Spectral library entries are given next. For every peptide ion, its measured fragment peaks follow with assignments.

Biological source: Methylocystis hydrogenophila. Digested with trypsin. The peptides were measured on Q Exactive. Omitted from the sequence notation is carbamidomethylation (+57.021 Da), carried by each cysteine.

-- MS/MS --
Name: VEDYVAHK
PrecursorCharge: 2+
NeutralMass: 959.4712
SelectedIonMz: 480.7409
# mass Height Ion
70.07 5
72.08 100 Imm-V
84.04 2 Imm-E-H2O
84.08 8 Imm-K-NH3
86.10 20
88.04 2 Imm-D
102.06 8 Imm-E
110.07 15 Imm-H
115.09 2
129.10 8 y1-H2O
130.09 4 y1-NH3
136.08 4 Imm-Y
141.07 2
143.12 3
147.11 9 y1
156.08 3
158.09 2
159.08 2
159.11 2
169.06 2
175.12 4
181.11 3 int. AH-CO
183.11 3
185.16 18
186.09 6
192.08 3
201.12 49 a2
209.10 12 int. AH
213.16 5
218.15 2
229.12 25 b2
245.08 2 int. ED
251.10 2 int. DY-CO
266.16 6 y2-H2O
269.16 3
279.10 2 int. DY
284.17 16 y2
303.18 3
322.15 2
340.14 2
344.15 7 b3
355.21 14 y3
378.16 2 int. DYV
422.20 9 y7-H2O^2+
431.21 4 y7^2+
454.28 6 y4
462.73 2
558.27 2
586.26 4
604.27 2
617.34 9 y5
618.30 5
688.34 3
704.40 3
714.36 4 y6-H2O
715.30 3
732.37 38 y6
742.37 3
746.35 6
747.34 15
775.44 3
843.40 5 y7-H2O
860.43 2
861.41 21 y7
Estimated confidence: very strong

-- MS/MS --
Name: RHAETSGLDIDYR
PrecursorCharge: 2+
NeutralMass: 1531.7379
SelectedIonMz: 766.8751
# mass Height Ion
110.07 2 Imm-H
112.09 2 Imm-R-NH3
127.09 5
129.10 2
136.08 2 Imm-Y
157.11 6 y1-H2O
169.10 1
175.12 8 y1
198.12 4
199.18 4
226.12 7
227.18 5
277.14 1 b2-NH3
298.14 2
298.21 1
321.16 4 y2-NH3
338.18 100 y2
355.16 4
453.21 1 y3
484.23 2 b9^2+
490.27 3
494.24 3 b4
566.29 12 y4
571.27 1
598.29 2 b11^2+
635.27 4
688.82 3 y12^2+
706.31 1
744.86 2
749.36 2
757.87 4 p-H2O^2+
758.36 20 p-NH3^2+
810.40 2
811.39 2
852.43 2 b8
874.40 5
875.40 6
946.44 2
950.44 1 b9-NH3
967.46 20 b9
978.52 3
979.53 4
1039.50 4 y9
1080.56 2 b10
1123.58 2
1147.51 2
1168.56 2 y10
1176.63 2
1177.62 7
1178.55 5 b11-NH3
1195.57 63 b11
1234.53 2
1239.57 3 y11
1240.59 1
1305.58 2
1306.65 2
1358.63 2 b12
1376.65 6 y12
Estimated confidence: very strong